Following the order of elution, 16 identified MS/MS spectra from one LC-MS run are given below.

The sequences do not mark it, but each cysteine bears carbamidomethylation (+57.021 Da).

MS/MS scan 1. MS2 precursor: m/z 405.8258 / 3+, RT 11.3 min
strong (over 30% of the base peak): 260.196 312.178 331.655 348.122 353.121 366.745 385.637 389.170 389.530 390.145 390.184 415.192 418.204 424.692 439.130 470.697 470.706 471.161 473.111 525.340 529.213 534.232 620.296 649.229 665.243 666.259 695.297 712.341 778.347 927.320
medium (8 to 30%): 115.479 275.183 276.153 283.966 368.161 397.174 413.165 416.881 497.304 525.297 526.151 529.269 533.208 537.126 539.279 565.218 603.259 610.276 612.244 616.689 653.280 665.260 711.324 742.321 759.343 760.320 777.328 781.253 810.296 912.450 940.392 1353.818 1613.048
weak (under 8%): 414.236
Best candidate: CDYDDRDEK, strong, 90%
Calculated monoisotopic mass: 1214.4510 Da
Precursor mass error: +3.8 ppm
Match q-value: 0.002
Residues whose order the peaks leave open: C1-D2, D5-D7, E8-K9
Ions assigned:
- y2, 276.15
- y5 2+, 331.66
- y6 2+, 389.17
- b3, 439.13
- y7 2+, 470.71
- y4-H2O, 529.27
- y6-NH3, 760.32
- y6, 777.33
- y7, 940.39

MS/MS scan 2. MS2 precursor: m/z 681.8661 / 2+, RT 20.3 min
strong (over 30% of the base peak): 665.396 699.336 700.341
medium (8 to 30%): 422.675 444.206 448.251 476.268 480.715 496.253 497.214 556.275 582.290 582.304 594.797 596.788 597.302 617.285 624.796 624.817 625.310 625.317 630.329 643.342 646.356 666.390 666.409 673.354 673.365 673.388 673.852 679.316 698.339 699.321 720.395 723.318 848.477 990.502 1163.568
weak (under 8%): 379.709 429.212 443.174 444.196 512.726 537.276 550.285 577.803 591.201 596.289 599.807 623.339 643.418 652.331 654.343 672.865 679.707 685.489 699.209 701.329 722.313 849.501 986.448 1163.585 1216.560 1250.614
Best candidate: AKEDAKPFETVK, very strong, 99%
Calculated monoisotopic mass: 1361.7191 Da
Precursor mass error: -1.1 ppm
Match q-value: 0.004
Residues whose order the peaks leave open: E3-D4, E9-K12
Ions assigned:
- b4, 444.21
- y4, 476.27
- b10-H2O 2+, 550.29
- y10 2+, 582.30
- b11-H2O 2+, 599.81
- y5, 623.34
- b6, 643.34
- y11 2+, 646.36
- precursor-H2O 2+, 672.87
- precursor-NH3 2+, 673.35
- precursor-NH3 2+ iso1, 673.85
- y6, 720.40
- y7, 848.48
- y10, 1163.59

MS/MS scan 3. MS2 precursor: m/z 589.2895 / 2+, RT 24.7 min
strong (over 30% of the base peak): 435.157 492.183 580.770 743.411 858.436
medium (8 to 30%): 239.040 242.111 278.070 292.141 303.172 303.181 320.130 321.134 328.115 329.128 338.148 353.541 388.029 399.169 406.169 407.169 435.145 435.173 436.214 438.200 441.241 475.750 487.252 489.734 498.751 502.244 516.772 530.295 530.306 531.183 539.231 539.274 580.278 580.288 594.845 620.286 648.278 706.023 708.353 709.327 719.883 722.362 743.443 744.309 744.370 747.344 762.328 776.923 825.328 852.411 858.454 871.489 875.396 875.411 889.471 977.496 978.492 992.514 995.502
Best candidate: (pyro)-QAHDGGVNLGAR, very strong, 99%
Calculated monoisotopic mass: 1176.5636 Da
Precursor mass error: +0.7 ppm
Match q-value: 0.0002
Residues whose order the peaks leave open: Q1-A2, G6-V7, G10-R12
Ions assigned:
- a3, 292.14
- y3, 303.18
- b3, 320.13
- a4, 407.17
- b4, 435.16
- b9 2+, 438.20
- y10-NH3 2+, 489.73
- b5, 492.18
- y5, 530.31
- precursor-H2O 2+, 580.29
- precursor-NH3 2+, 580.77
- b7, 648.28
- y8, 743.41
- b8-H2O, 744.31
- b8, 762.33
- y9, 858.44
- b9, 875.40
- y10-H2O, 977.50
- y10-NH3, 978.49
- y10, 995.50

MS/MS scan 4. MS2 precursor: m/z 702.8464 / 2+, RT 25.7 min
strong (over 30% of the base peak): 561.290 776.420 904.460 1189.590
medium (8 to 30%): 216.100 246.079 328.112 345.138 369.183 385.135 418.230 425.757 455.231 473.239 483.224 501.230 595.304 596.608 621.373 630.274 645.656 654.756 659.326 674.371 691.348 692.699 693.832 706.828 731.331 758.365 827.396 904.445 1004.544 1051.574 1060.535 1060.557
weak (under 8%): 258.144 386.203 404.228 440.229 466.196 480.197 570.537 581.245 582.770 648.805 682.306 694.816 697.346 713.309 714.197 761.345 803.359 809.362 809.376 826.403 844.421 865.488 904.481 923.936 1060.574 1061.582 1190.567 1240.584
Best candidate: SQEGVETIPSTEK, very strong, 99%
Calculated monoisotopic mass: 1403.6780 Da
Precursor mass error: +0.2 ppm
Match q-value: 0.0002
Residues whose order the peaks leave open: G4-V5, P9-K13
Ions assigned:
- b2, 216.10
- y2-H2O, 258.14
- b3-NH3, 328.11
- b3, 345.14
- b4-NH3, 385.14
- a5, 473.24
- b5-H2O, 483.22
- b5, 501.23
- y5, 561.29
- y11 2+, 595.30
- b6, 630.27
- y12 2+, 659.33
- y6, 674.37
- precursor-H2O 2+, 693.83
- b7-H2O, 713.31
- b7, 731.33
- b8-H2O, 826.40
- b8, 844.42
- y8, 904.46
- y10, 1060.56
- y11, 1189.59
- b12-H2O, 1240.58

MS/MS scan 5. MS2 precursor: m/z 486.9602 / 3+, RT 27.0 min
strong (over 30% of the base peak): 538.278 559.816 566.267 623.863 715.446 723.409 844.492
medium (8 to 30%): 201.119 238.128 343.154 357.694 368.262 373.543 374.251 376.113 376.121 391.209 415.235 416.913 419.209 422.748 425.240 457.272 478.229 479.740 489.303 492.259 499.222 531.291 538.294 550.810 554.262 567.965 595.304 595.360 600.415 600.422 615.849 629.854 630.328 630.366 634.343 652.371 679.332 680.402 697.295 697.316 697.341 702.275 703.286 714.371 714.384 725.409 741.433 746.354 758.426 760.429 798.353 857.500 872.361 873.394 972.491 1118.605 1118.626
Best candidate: VIKPGIQAYKVDK, very strong, 99%
Calculated monoisotopic mass: 1457.8606 Da
Precursor mass error: -1.3 ppm
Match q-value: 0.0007
Residues whose order the peaks leave open: P4-Q7, K10-K13
Ions assigned:
- y10 3+, 373.54
- y4, 489.30
- y10-H2O 2+, 550.81
- y10 2+, 559.82
- y11 2+, 623.86
- internal-PGIQAY, 630.33
- y5, 652.37
- y12 2+, 680.40
- y6, 723.41
- y10, 1118.63

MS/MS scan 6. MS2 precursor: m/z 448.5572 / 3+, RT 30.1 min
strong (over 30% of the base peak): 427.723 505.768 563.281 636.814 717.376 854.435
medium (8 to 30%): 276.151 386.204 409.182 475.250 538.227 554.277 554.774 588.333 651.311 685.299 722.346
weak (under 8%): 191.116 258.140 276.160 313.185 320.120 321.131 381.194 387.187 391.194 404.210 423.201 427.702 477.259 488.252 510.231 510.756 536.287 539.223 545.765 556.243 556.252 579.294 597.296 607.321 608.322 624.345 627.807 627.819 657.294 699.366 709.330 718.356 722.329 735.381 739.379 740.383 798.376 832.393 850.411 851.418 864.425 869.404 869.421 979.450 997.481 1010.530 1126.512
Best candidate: AFDGVHELAQEK, very strong, 99%
Calculated monoisotopic mass: 1342.6517 Da
Precursor mass error: -1.5 ppm
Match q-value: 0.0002
Residues whose order the peaks leave open: E11-K12
Ions assigned:
- a2, 191.12
- y2-H2O, 258.14
- y2, 276.16
- internal-LAQ, 313.19
- y3-H2O, 386.20
- y3-NH3, 387.19
- y3, 404.21
- internal-DGVH, 409.18
- internal-GVHE, 423.20
- y7 2+, 427.72
- y4, 475.25
- y8 2+, 477.26
- y9 2+, 505.77
- y10-H2O 2+, 554.28
- y10-NH3 2+, 554.77
- y10 2+, 563.28
- y5, 588.33
- y11-H2O 2+, 627.81
- y11 2+, 636.81
- y6-H2O, 699.37
- y6, 717.38
- b8-H2O, 851.42
- y7, 854.44
- b8, 869.42
- y9, 1010.53

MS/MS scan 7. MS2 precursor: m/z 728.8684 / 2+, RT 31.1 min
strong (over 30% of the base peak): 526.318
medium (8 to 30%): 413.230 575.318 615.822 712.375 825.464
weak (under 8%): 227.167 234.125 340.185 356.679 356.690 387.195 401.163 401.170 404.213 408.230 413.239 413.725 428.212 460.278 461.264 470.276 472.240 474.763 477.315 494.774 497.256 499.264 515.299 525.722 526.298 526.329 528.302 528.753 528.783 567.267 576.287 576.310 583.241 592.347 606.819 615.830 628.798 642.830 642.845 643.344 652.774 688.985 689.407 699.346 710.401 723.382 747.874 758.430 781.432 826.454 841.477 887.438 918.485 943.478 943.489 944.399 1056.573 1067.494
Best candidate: GDVELGEIEKPDR, strong, 90%
Calculated monoisotopic mass: 1455.7205 Da
Precursor mass error: +1.2 ppm
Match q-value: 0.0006
Residues whose order the peaks leave open: G1-D2, V3-E4, G6-E9, P11-R13
Ions assigned:
- y3, 387.20
- b4, 401.16
- y8 2+, 472.24
- y4, 515.30
- y9 2+, 528.78
- y11 2+, 642.85
- y8, 943.49
- y9, 1056.57

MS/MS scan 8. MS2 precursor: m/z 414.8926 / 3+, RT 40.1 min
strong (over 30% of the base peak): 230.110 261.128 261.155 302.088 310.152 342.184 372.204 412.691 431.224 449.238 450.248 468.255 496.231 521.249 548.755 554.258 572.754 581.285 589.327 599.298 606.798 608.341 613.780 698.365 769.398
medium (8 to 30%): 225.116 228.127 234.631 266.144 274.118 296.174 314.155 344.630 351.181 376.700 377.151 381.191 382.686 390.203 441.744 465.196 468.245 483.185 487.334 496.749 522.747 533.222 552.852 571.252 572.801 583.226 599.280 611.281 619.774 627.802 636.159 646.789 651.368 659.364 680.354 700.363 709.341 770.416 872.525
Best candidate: VFNLAVMPHSK, very strong, 99%
Calculated monoisotopic mass: 1241.6591 Da
Precursor mass error: -2.5 ppm
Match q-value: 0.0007
Residues whose order the peaks leave open: V1-N3, P8-K11
Ions assigned:
- y4 2+, 234.63
- y8 2+, 441.74
- y4-H2O, 450.25
- y4, 468.26
- b9-NH3 2+, 496.75
- y5-H2O, 581.29
- y5, 599.30
- y6-H2O, 680.35
- y6, 698.37
- y7, 769.40

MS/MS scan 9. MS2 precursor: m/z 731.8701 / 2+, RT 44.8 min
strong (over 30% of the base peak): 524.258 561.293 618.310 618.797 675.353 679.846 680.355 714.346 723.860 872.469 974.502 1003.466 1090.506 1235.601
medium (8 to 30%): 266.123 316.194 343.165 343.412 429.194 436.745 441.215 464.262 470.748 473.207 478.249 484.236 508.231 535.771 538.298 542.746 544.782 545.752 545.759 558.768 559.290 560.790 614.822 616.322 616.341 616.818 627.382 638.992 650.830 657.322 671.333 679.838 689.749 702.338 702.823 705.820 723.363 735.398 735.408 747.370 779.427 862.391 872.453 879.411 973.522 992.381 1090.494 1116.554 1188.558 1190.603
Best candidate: NLDFTHGAFLAEK, very strong, 99%
Calculated monoisotopic mass: 1461.7252 Da
Precursor mass error: +0.3 ppm
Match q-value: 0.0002
Residues whose order the peaks leave open: N1-L2, G7-F9, A11-K13
Ions assigned:
- b3, 343.17
- y8 2+, 436.75
- b4-NH3, 473.21
- y9-H2O 2+, 478.25
- b10 2+, 558.77
- y10 2+, 560.79
- y11 2+, 618.31
- precursor-NH3 2+, 723.36
- precursor-NH3 2+ iso1, 723.86
- y7, 735.41
- y8, 872.47
- y9, 973.52
- b9, 1003.47
- b10, 1116.55
- y11, 1235.60

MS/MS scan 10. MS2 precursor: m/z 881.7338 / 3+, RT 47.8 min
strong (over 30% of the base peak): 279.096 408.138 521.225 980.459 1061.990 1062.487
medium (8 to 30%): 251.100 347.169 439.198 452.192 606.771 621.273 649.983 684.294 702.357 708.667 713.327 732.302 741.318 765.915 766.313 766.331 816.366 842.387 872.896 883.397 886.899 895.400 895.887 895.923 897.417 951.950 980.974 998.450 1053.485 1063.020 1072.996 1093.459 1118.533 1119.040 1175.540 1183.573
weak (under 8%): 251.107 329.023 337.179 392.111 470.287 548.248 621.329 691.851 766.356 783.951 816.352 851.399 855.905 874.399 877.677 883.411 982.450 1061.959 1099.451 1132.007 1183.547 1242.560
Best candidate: DYELYGIDSDDEALQSAHQFAQK, strong, 90%
Calculated monoisotopic mass: 2642.1773 Da
Precursor mass error: +0.9 ppm
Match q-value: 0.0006
Residues whose order the peaks leave open: D1-Y2, D8-H18, Q19-K23
Ions assigned:
- a2, 251.10
- b2, 279.10
- b3, 408.14
- b4, 521.23
- y5, 621.33
- b5, 684.29
- b6, 741.32
- y16-NH3 2+, 886.90
- y16 2+, 895.40
- y17 2+, 951.95
- y18 2+, 980.46
- y19-NH3 2+, 1053.49
- y19 2+, 1061.99
- y19 2+ iso1, 1062.49
- y20 2+, 1118.53
- y20 2+ iso1, 1119.04

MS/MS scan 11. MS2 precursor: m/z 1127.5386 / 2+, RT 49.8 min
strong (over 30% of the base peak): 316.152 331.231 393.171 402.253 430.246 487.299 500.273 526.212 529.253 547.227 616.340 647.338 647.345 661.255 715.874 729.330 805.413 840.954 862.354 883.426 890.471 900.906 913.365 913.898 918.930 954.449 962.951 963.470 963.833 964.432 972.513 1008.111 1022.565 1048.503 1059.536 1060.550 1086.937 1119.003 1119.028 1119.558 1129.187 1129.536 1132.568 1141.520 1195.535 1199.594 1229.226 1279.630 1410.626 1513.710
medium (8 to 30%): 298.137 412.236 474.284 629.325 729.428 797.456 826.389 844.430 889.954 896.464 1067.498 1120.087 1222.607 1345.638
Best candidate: LDSIAENTMGYSGADLENVVR, very strong, 99%
Calculated monoisotopic mass: 2253.0583 Da
Precursor mass error: +1.9 ppm
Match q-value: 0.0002
Residues whose order the peaks leave open: L1-S3, I4-A5, E6-M9, G13-A14, N18-R21
Ions assigned:
- b3-H2O, 298.14
- b3, 316.15
- y4, 487.30
- b5, 500.27
- y5, 616.34
- y6, 729.43
- b8-H2O, 826.39
- y9, 972.51
- y10, 1059.54
- precursor-NH3 2+, 1119.03
- b11, 1195.54
- y11, 1222.61
- y12, 1279.63
- b14, 1410.63

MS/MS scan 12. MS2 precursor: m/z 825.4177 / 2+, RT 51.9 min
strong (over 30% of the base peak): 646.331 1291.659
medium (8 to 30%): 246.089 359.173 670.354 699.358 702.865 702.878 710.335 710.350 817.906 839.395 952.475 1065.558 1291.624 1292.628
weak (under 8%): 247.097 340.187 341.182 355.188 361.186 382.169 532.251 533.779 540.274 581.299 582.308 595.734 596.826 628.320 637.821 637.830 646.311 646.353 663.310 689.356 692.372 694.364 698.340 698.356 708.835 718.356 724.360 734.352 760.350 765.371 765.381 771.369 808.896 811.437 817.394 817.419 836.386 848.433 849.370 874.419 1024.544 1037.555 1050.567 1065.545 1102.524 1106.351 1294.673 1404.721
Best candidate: MNIPEIIEEYDRK, very strong, 99%
Calculated monoisotopic mass: 1648.8131 Da
Precursor mass error: +4.7 ppm
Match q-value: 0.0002
Residues whose order the peaks leave open: M1-N2, P4-E5, Y10-K13
Ions assigned:
- b2, 246.09
- internal-IPE, 340.19
- b3, 359.17
- y4, 581.30
- y10-NH3 2+, 637.82
- y10 2+, 646.33
- y11-NH3 2+, 694.36
- b6, 698.36
- y11 2+, 702.88
- y5, 710.35
- b7, 811.44
- y6, 839.40
- y7, 952.48
- y8, 1065.56
- y10, 1291.66
- y11, 1404.72

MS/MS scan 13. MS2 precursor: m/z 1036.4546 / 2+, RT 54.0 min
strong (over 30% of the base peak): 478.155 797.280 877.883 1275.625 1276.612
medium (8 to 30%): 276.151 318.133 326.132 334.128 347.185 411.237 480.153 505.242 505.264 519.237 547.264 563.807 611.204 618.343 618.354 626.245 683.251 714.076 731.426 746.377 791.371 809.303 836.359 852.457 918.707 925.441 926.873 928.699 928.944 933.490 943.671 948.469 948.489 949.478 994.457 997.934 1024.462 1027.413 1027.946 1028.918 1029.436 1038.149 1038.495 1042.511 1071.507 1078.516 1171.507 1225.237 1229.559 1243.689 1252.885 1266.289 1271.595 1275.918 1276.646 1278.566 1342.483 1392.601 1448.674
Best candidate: WMCFGDPTEGCLISAAEK, strong, 90%
Calculated monoisotopic mass: 2070.8849 Da
Precursor mass error: +4.7 ppm
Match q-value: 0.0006
Residues whose order the peaks leave open: W1-M2, F4-D6, P7-E9, G10-C11, S14-A16, E17-K18
Ions assigned:
- y2, 276.15
- b2, 318.13
- b3, 478.16
- internal-CFGD, 480.15
- y5, 505.26
- y6, 618.34
- y7, 731.43
- b6, 797.28
- y16 2+, 877.88
- y9, 948.49
- precursor-NH3 2+, 1027.95
- y12, 1275.63

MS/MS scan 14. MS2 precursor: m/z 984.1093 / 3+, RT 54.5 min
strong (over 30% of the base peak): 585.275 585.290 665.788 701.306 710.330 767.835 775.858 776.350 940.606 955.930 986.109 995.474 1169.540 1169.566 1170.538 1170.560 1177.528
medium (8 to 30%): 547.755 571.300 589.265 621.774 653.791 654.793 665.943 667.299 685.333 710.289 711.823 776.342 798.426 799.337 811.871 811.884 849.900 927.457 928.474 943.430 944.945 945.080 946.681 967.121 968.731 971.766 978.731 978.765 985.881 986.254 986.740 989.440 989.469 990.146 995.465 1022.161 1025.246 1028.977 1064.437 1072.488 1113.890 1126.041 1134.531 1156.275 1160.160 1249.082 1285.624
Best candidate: EGNPNNYQFIEIMACPGGCINGGGQPR, strong, 90%
Calculated monoisotopic mass: 2949.2956 Da
Precursor mass error: +3.5 ppm
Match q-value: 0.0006
Residues whose order the peaks leave open: E1-F9, E11-C15, G17-I20, N21-R27
Ions assigned:
- y12 2+, 585.28
- y7, 685.33
- b9, 1064.44
- y11, 1072.49
- y12, 1169.54
- y12 iso1, 1170.54
- b10, 1177.53

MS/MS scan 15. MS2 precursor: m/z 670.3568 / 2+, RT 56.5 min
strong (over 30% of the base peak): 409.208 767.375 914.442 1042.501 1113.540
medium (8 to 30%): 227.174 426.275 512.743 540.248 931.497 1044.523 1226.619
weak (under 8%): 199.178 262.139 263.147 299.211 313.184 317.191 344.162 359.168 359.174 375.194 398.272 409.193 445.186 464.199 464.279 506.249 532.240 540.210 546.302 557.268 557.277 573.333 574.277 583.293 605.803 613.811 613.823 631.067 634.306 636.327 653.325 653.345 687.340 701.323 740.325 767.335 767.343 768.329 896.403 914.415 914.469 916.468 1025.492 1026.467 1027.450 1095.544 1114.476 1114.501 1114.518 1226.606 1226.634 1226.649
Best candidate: ILAQFNLMFDK, very strong, 99%
Calculated monoisotopic mass: 1338.7006 Da
Precursor mass error: -1.2 ppm
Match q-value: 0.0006
Residues whose order the peaks leave open: D10-K11
Ions assigned:
- a2, 199.18
- b2, 227.17
- y2, 262.14
- internal-LAQ, 313.18
- internal-NLM, 359.17
- a4, 398.27
- y3, 409.21
- b4, 426.28
- y8-H2O 2+, 512.74
- y4, 540.25
- y9 2+, 557.28
- b5, 573.33
- y10 2+, 613.81
- y5, 653.33
- y6, 767.38
- y7, 914.44
- b8-NH3, 914.47
- b8, 931.50
- y8, 1042.50
- y9-H2O, 1095.54
- y9, 1113.54
- y10, 1226.62

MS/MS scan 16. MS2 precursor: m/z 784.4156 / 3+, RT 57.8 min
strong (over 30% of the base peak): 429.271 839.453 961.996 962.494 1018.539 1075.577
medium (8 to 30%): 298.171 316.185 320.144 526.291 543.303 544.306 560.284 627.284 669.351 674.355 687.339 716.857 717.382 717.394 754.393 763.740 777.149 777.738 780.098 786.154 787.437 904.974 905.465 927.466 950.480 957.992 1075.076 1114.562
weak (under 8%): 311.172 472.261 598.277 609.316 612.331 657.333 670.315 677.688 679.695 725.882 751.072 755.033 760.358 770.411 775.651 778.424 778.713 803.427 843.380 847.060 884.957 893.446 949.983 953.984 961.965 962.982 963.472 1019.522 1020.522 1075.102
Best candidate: TTLLNMIGGIDHPTTGNIIVDR, strong, 90%
Calculated monoisotopic mass: 2350.2315 Da
Precursor mass error: -2.8 ppm
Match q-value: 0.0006
Residues whose order the peaks leave open: D11-R22
Ions assigned:
- b3-H2O, 298.17
- b3, 316.19
- b4, 429.27
- internal-LLNM, 472.26
- b5-NH3, 526.29
- b5, 543.30
- b6-NH3, 657.33
- y12 2+, 669.35
- b6, 674.36
- y13-NH3 2+, 717.38
- y13 2+, 725.88
- y14 2+, 754.39
- b7-NH3, 770.41
- precursor-H2O 3+, 778.42
- b7, 787.44
- y16 2+, 839.45
- y17 2+, 904.97
- y18 2+, 962.00
- y18 2+ iso1, 962.49
- y19 2+, 1018.54
- y20 2+, 1075.08
- y20 2+ iso1, 1075.58

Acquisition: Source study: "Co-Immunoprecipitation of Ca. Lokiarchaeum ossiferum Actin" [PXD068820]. The sample comes from Candidatus Lokiarchaeum ossiferum. Mild formaldehyde crosslinking, detergent lysis, anti-Lokiactin or IgG magnetic-bead IP; on-bead LysC/trypsin digestion, C18 StageTips; nanoLC (Aurora C18, 60 min gradient) on timsTOF HT in DDA-PASEF mode; FragPipe label-free quantification. Sample conditions: material: formaldehyde-crosslinked cell lysate; treatment: IgG beads (control); extract: immunoprecipitation, on-bead digest. The protein sample was treated with trypsin for digestion. Acquired on timsTOF HT.